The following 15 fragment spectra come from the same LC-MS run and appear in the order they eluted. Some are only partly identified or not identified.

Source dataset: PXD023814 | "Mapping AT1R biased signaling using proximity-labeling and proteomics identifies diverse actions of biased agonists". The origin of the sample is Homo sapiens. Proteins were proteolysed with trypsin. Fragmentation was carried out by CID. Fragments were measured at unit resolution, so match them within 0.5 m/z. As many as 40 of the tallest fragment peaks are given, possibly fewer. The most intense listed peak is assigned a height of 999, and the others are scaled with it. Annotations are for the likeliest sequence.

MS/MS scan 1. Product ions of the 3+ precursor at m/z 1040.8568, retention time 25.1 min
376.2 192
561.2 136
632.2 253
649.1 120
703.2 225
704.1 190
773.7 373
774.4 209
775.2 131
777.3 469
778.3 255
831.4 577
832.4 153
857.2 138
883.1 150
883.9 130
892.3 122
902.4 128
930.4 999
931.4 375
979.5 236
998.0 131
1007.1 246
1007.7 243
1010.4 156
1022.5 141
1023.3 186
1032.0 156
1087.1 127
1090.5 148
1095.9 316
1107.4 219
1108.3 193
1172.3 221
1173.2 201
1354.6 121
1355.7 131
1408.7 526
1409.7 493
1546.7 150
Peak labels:
376.2: y1
561.2: b3
649.1: y3
703.2: b5
773.7: y11^2+
777.3: y4
778.3: y4 isotope
831.4: b7
832.4: b7 isotope
892.3: y5
902.4: a8
930.4: b8
931.4: b8 isotope
979.5: y6
1007.1: b18^2+
1090.5: y7-17
1095.9: y17^2+
1107.4: y7
1108.3: y7 isotope
1172.3: b21^2+
1354.6: b12
1408.7: y10
1409.7: y10 isotope
ID: [TMT6plex]-SIMAAAGVPVVEGYHGEDQSDQC[Carbamidomethyl]LK[TMT6plex] via the M+1 peak
P(correct): 0.60
Other possibilities: [TMT6plex]-SIMAAAGVPVVEGYHGEDQ[Deamidated]SDQC[Carbamidomethyl]LK[TMT6plex] (confidence 0.25)
Deamidation and a 13C precursor both add about 1 Da.

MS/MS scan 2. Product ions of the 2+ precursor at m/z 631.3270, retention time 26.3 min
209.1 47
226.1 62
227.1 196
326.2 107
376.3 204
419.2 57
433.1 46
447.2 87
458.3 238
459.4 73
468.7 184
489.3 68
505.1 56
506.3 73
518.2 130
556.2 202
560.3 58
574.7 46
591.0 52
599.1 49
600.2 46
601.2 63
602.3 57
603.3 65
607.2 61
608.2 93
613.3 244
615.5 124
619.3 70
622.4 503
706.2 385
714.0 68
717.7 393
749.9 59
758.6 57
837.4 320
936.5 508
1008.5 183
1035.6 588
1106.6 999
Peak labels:
209.1: y2-18
227.1: y2
326.2: y3
556.2: y5
622.4: prec-18^2+
706.2: b4
837.4: b5
936.5: b6
1035.6: b7
1106.6: b8
ID: [TMT6plex]-DVFDMVVAH
P(correct): 0.99
Other possibilities: none in contention
Modified residues: a TMT 6/10/11-plex tag on the N-terminus
Monoisotopic mass: 1260.6375 Da
Matched intensity: 56%
Specificity: one end was not made by the enzyme

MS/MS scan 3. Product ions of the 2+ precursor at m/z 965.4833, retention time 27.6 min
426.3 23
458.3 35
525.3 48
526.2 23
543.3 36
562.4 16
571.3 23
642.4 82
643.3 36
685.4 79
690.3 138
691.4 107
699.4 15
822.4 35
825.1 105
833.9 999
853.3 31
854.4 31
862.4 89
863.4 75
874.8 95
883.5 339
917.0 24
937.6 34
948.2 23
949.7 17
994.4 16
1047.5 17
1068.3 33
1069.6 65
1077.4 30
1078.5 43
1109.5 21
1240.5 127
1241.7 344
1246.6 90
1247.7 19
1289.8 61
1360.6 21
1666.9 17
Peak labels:
525.3: b4-18
543.3: b4
642.4: b5
643.3: b5 isotope
690.3: y6
699.4: b6
853.3: y7
862.4: b7
1068.3: y9
1077.4: b9
1240.5: b10
ID: [TMT6plex]-GANAVGYTNYPDNVVF
P(correct): 0.90
Other possibilities: none in contention
Modified residues: a TMT 6/10/11-plex tag on the N-terminus
Monoisotopic mass: 1928.9471 Da
Matched intensity: 19%
Specificity: one end was not made by the enzyme

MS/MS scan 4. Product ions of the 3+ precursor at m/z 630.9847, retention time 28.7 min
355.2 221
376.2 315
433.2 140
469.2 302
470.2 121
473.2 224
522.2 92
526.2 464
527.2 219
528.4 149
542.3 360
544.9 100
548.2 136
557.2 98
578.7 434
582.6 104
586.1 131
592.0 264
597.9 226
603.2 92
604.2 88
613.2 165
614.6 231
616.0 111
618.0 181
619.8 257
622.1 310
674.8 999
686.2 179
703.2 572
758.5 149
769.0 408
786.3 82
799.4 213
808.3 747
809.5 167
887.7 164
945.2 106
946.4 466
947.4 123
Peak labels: -
ID: unknown

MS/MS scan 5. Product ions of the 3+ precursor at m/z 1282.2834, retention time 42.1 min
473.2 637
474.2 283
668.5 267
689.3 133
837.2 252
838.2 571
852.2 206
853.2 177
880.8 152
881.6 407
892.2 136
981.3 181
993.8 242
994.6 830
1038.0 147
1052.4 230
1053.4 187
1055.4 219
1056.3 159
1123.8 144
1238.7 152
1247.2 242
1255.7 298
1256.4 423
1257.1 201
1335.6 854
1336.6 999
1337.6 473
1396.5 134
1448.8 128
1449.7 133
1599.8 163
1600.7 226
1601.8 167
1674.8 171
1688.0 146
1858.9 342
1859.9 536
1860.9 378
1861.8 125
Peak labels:
473.2: y2
668.5: y9^2+
689.3: y4
838.2: y12^2+
852.2: y5
881.6: y13^2+
892.2: b6
981.3: y6
994.6: y15^2+
1038.0: y16^2+
1052.4: y7
1053.4: y7 isotope
1055.4: b7
1056.3: b7 isotope
1123.8: y18^2+
1255.7: b21^2+
1335.6: y9
1448.8: y10
1449.7: y10 isotope
1599.8: b12
1674.8: y12
ID: [TMT6plex]-SEGFELYNNSTQNGSPESPQ[Deamidated]LPWAEYSEPK[TMT6plex]
P(correct): 0.65
Other possibilities: [TMT6plex]-SEGFELYNNSTQN[Deamidated]GSPESPQLPWAEYSEPK[TMT6plex] (confidence 0.20)
The site of the modification is ambiguous.

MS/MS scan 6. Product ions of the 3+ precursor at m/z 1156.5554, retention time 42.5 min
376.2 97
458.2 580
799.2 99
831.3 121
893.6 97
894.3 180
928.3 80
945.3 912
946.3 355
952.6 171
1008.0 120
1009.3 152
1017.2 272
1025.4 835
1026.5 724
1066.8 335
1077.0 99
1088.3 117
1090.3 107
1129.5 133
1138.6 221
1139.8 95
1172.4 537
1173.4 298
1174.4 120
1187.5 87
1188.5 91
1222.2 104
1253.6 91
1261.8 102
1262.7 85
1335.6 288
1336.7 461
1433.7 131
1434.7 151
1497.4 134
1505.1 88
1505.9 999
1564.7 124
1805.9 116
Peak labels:
458.2: y4
799.2: y7
831.3: b6
894.3: b15-18^2+ or b15-17^2+
928.3: y8
945.3: b7
946.3: b7 isotope
952.6: b16^2+
1008.0: b17-18^2+
1017.2: b17^2+
1025.4: y9
1066.8: b18^2+
1172.4: y10
1173.4: y10 isotope
1261.8: y22^2+
1335.6: y11
1433.7: b11
1434.7: y12
1505.1: b25^2+
ID: [TMT6plex]-VGDTNDNPPM[Oxidation]FGQSVVEVYFPENNIPGER via the M+1 peak
P(correct): 0.70
Other possibilities: [TMT6plex]-VGDTNDN[Deamidated]PPM[Oxidation]FGQSVVEVYFPENNIPGER (confidence 0.05)
Deamidation and a 13C precursor both add about 1 Da.

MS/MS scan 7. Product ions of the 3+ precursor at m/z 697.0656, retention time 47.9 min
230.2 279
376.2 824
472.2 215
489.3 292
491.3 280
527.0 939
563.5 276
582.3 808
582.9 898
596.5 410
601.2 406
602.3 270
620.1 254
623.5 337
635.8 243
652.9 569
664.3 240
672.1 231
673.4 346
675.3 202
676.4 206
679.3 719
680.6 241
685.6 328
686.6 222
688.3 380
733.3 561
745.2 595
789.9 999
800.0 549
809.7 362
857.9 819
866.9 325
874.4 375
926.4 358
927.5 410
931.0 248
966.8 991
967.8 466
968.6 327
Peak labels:
376.2: y1
472.2: b2
491.3: y2
582.3: y8^2+
601.2: b3
675.3: b10^2+
745.2: y11^2+
800.0: b12^2+
809.7: y12^2+
857.9: b13^2+
874.4: y13^2+
926.4: b6
ID: [TMT6plex]-IEEVPELPLVVEDK[TMT6plex], carrying a sodium ion in place of a proton (+21.982 Da) at an undetermined site
P(correct): 0.40
Other possibilities: none in contention

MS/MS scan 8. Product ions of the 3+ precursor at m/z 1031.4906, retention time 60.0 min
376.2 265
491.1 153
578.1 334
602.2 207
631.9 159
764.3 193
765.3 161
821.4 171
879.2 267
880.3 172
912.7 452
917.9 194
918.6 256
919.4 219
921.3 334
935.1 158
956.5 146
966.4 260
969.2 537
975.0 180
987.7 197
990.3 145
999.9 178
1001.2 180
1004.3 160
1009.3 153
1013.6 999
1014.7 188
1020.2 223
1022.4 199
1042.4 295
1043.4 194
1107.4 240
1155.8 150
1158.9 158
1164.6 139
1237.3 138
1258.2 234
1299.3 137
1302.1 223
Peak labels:
376.2: y1
491.1: y2
578.1: y3
764.3: y4
879.2: y5
880.3: y5 isotope
912.7: b12^2+
969.2: b13^2+
1042.4: y6
1043.4: y6 isotope
1107.4: b15^2+
1155.8: y7 or b16-18^2+
1164.6: b16^2+
1237.3: y17^2+
ID: [TMT6plex]-EIM[Oxidation]WINDC[Carbamidomethyl]EEEELLYDWSDK[TMT6plex] via the M+1 peak
P(correct): 0.85
Other possibilities: none in contention
Modified residues: a TMT 6/10/11-plex tag on the N-terminus, oxidation on M3, carbamidomethylation on C8 and a TMT 6/10/11-plex tag on K20
Monoisotopic mass: 3090.4244 Da
Matched intensity: 38%

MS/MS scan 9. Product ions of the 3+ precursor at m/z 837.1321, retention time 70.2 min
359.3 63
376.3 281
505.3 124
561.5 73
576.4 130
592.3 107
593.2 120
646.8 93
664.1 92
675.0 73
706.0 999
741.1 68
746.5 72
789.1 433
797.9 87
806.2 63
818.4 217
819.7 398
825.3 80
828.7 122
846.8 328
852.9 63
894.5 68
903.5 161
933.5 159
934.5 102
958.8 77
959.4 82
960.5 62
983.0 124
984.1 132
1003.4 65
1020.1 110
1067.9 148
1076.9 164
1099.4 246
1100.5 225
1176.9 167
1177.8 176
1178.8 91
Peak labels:
376.3: y1
505.3: y2
592.3: y3
664.1: b11^2+
706.0: y11^2+
789.1: b13^2+
818.4: y5
819.7: y13^2+
846.8: b14^2+
903.5: b15^2+
933.5: y6
934.5: y6 isotope
959.4: b16^2+
1003.4: b17^2+
1099.4: b8
ID: [TMT6plex]-ELGQTLIDGGILDDIISEK[TMT6plex] plus a sodium ion in place of a proton (+21.982 Da), site not determined
P(correct): 0.90
Other possibilities: none in contention

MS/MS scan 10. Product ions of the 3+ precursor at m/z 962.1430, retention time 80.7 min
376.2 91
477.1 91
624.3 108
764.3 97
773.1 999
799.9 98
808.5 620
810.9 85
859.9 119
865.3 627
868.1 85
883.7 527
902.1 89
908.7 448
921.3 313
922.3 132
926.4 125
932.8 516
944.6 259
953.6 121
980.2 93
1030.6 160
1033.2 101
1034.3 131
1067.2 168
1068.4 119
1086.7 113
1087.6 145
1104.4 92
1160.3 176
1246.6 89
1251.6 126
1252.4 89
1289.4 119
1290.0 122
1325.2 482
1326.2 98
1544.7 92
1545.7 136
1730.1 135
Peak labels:
773.1: b12^2+
808.5: b13^2+
865.3: b14^2+
908.7: b15^2+
921.3: b6
922.3: b6 isotope
1086.7: b18^2+
1160.3: b19^2+
1246.6: b9
1251.6: y11-18
1289.4: b21^2+
1544.7: b12
ID: [TMT6plex]-LDNYDAPDIANIAISNELFEEAFA
P(correct): 0.60
Other possibilities: none in contention

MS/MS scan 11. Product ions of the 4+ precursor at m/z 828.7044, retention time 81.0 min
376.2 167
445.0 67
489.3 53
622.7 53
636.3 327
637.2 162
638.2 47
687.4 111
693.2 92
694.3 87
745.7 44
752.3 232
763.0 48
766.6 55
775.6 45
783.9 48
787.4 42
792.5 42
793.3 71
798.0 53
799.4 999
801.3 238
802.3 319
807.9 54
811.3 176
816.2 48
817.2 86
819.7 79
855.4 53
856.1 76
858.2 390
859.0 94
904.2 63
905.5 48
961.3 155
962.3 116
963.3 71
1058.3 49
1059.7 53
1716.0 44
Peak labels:
376.2: y1
636.3: y3
637.2: y3 isotope
687.4: b10^2+
693.2: y4
799.4: y13^2+
801.3: b12^2+
816.2: b6
855.4: y14^2+
858.2: b13^2+
905.5: y15^2+
1058.3: b8
ID: [TMT6plex]-TDSGLILEWEEVIPEAPLEGPLGPYK[TMT6plex] via the M+1 peak
P(correct): 0.90
Other possibilities: none in contention
Modified residues: a TMT 6/10/11-plex tag on the N-terminus and a TMT 6/10/11-plex tag on K26
Monoisotopic mass: 3309.7790 Da
Matched intensity: 53%

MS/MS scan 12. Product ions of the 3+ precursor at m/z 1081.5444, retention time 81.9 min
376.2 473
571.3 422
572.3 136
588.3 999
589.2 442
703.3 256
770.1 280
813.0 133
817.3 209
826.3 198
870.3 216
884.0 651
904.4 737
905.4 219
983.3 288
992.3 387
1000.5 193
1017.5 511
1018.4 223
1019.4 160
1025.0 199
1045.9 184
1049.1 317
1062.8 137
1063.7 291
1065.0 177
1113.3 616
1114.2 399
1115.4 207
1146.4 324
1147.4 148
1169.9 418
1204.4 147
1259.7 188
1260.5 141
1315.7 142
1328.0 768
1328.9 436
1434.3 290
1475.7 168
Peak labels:
376.2: y1
571.3: b3
572.3: b3 isotope
588.3: y3
589.2: y3 isotope
703.3: y4
770.1: b11^2+
817.3: y5
826.3: b12^2+
884.0: b13^2+
904.4: y6
905.4: y6 isotope
992.3: b15^2+
1017.5: y7
1018.4: y7 isotope
1065.0: y17^2+
1113.3: b17^2+
1146.4: y8
1147.4: y8 isotope
1169.9: b18^2+
1259.7: y9
1260.5: y9 isotope
1328.0: b21^2+
1475.7: y11
ID: [TMT6plex]-LIDWLEDAESHLDSELEISNDPDK[TMT6plex] via the M+1 peak
P(correct): 0.99
Other possibilities: none in contention
Modified residues: a TMT 6/10/11-plex tag on the N-terminus and a TMT 6/10/11-plex tag on K24
Monoisotopic mass: 3240.6080 Da
Matched intensity: 71%

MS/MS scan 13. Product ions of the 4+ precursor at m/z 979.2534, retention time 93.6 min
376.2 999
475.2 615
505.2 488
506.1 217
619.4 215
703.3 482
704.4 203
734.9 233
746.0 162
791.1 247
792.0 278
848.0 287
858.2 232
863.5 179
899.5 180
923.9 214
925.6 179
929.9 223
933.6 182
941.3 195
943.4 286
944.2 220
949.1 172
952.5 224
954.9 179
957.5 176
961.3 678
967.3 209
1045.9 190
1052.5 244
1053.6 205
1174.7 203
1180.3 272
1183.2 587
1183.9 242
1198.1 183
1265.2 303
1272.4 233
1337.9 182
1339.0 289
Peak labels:
376.2: y1
475.2: y2
703.3: y4
704.4: y4 isotope
848.0: b13^2+
1052.5: y7
1053.6: y7 isotope
1183.2: b19^2+
1337.9: b21^2+
ID: [TMT6plex]-EQPSDPQAEQELINSIEQVYFSVDSFDIVK[TMT6plex] via the M+1 peak
P(correct): 0.60
Other possibilities: none in contention

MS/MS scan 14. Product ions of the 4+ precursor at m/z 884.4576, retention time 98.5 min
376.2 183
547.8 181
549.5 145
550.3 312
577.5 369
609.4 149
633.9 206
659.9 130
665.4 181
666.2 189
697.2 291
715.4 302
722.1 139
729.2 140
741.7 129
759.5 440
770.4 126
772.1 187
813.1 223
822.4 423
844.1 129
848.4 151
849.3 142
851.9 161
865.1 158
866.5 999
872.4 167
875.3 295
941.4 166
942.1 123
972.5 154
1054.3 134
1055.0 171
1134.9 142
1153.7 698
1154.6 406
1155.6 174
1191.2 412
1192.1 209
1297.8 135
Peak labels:
376.2: y1
550.3: y3
577.5: y8^2+
609.4: b8^2+
633.9: y9^2+
666.2: b9^2+
697.2: y4
715.4: b10^2+
822.4: b12^2+
875.3: b5
941.4: y6
1054.3: b16^2+
1134.9: b17^2+
1153.7: y8
1154.6: y8 isotope
1191.2: b18^2+
ID: [TMT6plex]-VFHYVLDNLVNVMNGYC[Carbamidomethyl]LPDPFFSSK[TMT6plex] via the M+1 peak
P(correct): 0.80
Other possibilities: [TMT6plex]-VFHYVLDNLVNVMN[Deamidated]GYC[Carbamidomethyl]LPDPFFSSK[TMT6plex] (confidence 0.15)
Deamidation and a 13C precursor both add about 1 Da.

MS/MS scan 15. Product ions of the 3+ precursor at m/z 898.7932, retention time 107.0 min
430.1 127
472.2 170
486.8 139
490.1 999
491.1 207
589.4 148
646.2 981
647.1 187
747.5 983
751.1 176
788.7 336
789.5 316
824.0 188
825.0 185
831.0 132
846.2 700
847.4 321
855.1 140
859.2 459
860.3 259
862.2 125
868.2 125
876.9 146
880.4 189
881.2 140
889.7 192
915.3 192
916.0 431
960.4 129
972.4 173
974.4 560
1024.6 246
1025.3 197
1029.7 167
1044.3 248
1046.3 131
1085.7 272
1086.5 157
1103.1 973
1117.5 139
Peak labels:
472.2: a3 or y4-18
490.1: y4
491.1: y4 isotope
589.4: y5
646.2: y6
647.1: y6 isotope
747.5: y14^2+
788.7: b12^2+
846.2: y8
847.4: y8 isotope
859.2: b6
860.3: b6 isotope
868.2: b14^2+
915.3: b15-18^2+
972.4: b7
974.4: y18^2+ or b16^2+
1024.6: b17^2+
1046.3: y10
1085.7: b8
1086.5: b8 isotope
1117.5: y11
ID: [TMT6plex]-QAADMILLDDNFASIVTGVEEGR via the M+1 peak
P(correct): 0.45
Other possibilities: [TMT6plex]-QAADMILLDDN[Deamidated]FASIVTGVEEGR (confidence 0.45)